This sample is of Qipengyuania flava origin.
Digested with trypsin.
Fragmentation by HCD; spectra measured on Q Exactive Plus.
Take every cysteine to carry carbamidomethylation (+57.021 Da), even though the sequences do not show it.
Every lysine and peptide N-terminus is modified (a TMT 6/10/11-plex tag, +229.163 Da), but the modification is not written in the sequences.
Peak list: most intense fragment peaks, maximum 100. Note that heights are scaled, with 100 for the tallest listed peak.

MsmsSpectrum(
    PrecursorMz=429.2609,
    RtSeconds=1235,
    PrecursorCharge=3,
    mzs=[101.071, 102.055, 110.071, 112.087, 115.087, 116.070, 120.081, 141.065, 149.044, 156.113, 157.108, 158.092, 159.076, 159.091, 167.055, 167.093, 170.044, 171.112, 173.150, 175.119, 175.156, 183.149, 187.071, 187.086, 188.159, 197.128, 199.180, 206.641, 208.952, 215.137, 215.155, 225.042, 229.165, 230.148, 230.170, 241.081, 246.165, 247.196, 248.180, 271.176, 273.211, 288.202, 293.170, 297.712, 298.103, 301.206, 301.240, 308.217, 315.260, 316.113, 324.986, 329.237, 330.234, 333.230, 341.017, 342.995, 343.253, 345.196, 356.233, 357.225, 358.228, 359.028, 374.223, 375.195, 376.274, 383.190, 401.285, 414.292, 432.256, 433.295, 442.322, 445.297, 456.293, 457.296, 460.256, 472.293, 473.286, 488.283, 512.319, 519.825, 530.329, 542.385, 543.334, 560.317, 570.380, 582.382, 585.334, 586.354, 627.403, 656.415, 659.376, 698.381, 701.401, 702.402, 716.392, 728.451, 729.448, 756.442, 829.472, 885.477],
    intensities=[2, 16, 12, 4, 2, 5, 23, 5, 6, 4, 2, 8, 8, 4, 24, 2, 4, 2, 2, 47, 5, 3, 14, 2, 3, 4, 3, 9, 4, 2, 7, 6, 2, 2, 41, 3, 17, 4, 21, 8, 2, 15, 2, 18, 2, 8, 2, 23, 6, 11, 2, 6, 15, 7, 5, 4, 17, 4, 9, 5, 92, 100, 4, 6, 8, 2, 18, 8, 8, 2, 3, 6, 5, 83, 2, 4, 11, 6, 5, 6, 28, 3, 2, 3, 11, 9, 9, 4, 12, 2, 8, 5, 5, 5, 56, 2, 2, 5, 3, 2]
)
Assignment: QVLGEEIIR
Chance of being right: 0.75
Could also be: QVIGEELLR, 0.25
Neutral mass: 1284.761 Da
Marked peaks for the first candidate: 101.071: Q immonium; 102.055: E immonium; 112.087: R-NH3 immonium; 157.108: y1-H2O; 158.092: y1-NH3; 159.076: GE-CO internal; 171.112: LG internal; 175.119: y1; 187.071: GE internal; 230.170: whole tag; 271.176: y2-NH3; 288.202: y2; 298.103: GEE-H2O internal; 316.113: GEE internal; 330.234: a1; 358.228: b1; 401.285: y3; 457.296: b2; 512.319: y4-H2O; 530.329: y4; 542.385: a3; 570.380: b3; 627.403: b4; 659.376: y5; 698.381: y6-H2O; 716.392: y6; 728.451: a5; 756.442: b5; 829.472: y7